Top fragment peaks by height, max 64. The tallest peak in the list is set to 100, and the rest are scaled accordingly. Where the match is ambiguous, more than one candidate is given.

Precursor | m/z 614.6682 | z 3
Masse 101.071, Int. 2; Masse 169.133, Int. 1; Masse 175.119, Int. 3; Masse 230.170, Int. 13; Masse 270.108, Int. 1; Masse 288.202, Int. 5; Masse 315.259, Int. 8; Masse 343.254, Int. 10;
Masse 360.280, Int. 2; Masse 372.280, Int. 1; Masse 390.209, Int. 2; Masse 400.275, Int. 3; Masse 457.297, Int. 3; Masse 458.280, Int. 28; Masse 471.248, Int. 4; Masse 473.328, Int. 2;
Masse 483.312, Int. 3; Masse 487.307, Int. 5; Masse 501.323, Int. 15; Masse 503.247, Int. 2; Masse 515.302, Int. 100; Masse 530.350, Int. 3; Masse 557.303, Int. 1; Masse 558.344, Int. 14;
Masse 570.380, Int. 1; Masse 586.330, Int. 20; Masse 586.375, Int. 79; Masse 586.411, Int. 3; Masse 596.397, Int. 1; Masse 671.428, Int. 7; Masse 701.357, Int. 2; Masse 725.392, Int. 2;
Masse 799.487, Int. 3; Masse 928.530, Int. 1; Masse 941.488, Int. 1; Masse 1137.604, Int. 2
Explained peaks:
- 101.071: imm(Q)
- 175.119: y1
- 230.170: whole tag
- 390.209: y3
- 530.350: a3
- 558.344: b3
- 586.330: y5
- 671.428: b4
- 701.357: y6
- 799.487: b5
- 928.530: b6
Suggested sequence: [+229.1629]-TQVIQENVDPVTNR - confident
Calculated mass: 1840.9846 Da
Precursor error: -1.0 ppm
Bonds covered: 8 of 13
Protein's organism: Staphylococcus aureus
Residues whose order the peaks leave open: T1-V3, N7-V8, P10-V11, T12-N13

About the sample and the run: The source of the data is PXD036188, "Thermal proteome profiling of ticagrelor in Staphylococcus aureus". Taxonomy: Staphylococcus aureus. Sample conditions: tmt mix: ticagrelor doses and temperatures (2D thermal proteome profiling). The proteins underwent trypsin digestion. Data were collected on Q Exactive.